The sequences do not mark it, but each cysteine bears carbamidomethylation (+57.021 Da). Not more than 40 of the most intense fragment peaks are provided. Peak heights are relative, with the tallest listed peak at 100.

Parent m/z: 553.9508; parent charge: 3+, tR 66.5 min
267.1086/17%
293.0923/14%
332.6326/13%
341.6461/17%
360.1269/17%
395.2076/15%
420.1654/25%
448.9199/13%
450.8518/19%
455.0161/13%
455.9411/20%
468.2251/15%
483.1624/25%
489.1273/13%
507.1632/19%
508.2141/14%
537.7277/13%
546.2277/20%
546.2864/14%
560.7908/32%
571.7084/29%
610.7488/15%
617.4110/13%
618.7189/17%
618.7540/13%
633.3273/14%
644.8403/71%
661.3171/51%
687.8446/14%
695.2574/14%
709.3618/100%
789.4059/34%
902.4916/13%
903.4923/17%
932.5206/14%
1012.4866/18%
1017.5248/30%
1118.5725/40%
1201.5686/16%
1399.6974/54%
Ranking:
  ELEGITDLKDELER: almost certain, 99%
Modifications: none; Elemental formula: C70H118N18O28; Error: -3.4 ppm; Backbone bonds with an ion: 8 of 13
Interpreted peaks:
267.1086/17% ?
293.0923/14% ?
332.6326/13% ?
341.6461/17% ?
360.1269/17% ?
395.2076/15% y6++
420.1654/25% ?
448.9199/13% ?
450.8518/19% ?
455.0161/13% ?
455.9411/20% ?
468.2251/15% ?
483.1624/25% ?
489.1273/13% ?
507.1632/19% ?
508.2141/14% ?
537.7277/13% ?
546.2277/20% ?
546.2864/14% y4
560.7908/32% ?
571.7084/29% ?
610.7488/15% ?
617.4110/13% ?
618.7189/17% ?
618.7540/13% ?
633.3273/14% ?
644.8403/71% y11++
661.3171/51% y5
687.8446/14% ?
695.2574/14% ?
709.3618/100% y12++
789.4059/34% y6
902.4916/13% y7
903.4923/17% ?
932.5206/14% ?
1012.4866/18% ?
1017.5248/30% y8
1118.5725/40% y9
1201.5686/16% ?
1399.6974/54% y12-H2O

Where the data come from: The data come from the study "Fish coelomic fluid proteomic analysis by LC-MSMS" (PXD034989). Digestion was done with trypsin. The spectra were recorded on timsTOF Pro.